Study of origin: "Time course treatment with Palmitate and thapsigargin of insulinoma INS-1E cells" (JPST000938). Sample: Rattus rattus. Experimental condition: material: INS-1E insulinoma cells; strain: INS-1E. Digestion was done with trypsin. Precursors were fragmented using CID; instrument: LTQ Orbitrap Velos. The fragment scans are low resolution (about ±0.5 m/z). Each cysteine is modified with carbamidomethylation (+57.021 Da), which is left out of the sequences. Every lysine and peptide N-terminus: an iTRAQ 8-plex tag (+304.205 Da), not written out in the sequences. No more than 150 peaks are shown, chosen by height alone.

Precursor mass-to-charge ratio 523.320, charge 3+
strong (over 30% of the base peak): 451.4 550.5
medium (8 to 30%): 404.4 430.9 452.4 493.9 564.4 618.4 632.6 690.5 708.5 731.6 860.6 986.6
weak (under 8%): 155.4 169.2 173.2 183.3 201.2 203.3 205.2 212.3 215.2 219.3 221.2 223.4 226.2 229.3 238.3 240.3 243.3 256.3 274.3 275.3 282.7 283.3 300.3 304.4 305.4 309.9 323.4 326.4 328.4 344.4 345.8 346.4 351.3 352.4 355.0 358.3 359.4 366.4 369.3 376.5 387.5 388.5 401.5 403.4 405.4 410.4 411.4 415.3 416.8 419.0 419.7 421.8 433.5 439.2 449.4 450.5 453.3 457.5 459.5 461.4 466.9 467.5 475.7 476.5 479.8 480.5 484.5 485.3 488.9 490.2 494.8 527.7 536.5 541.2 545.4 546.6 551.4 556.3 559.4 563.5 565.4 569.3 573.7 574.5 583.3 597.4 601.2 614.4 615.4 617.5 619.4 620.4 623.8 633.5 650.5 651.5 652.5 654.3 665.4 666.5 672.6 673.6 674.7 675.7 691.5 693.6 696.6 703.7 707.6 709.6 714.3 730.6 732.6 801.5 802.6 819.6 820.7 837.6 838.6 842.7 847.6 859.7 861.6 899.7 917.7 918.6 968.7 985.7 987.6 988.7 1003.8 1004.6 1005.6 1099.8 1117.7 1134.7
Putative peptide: VVDLEGSLK (confidence 99%)
Molecular formula: C56[13C]14H122N16[15N]2O21
Share of listed intensity explained: 77%
Protein: Leucine rich repeat containing 47 (Lrrc47, F1LT49)
Order not shown by the fragments: V2-D3
Ions assigned:
282.7 y2²⁺
345.8 y4-H2O²⁺
355.0 y4²⁺
366.4 b4²⁺
404.4 b1
405.4 b1 isotope
430.9 b5²⁺
450.5 b6-H2O²⁺
451.4 y1
452.4 y1 isotope
459.5 b6²⁺
493.9 b7-H2O²⁺
550.5 b8-H2O²⁺
559.4 b8²⁺
564.4 y2
565.4 y2 isotope
618.4 b3
619.4 b3 isotope
651.5 y3
652.5 y3 isotope
690.5 y4-H2O
708.5 y4
709.6 y4 isotope
731.6 b4
732.6 b4 isotope
819.6 y5-H2O
820.7 y5-H2O isotope
860.6 b5
861.6 b5 isotope
917.7 b6
918.6 b6 isotope
986.6 b7-H2O
987.6 b7-H2O isotope
1004.6 b7
1005.6 b7 isotope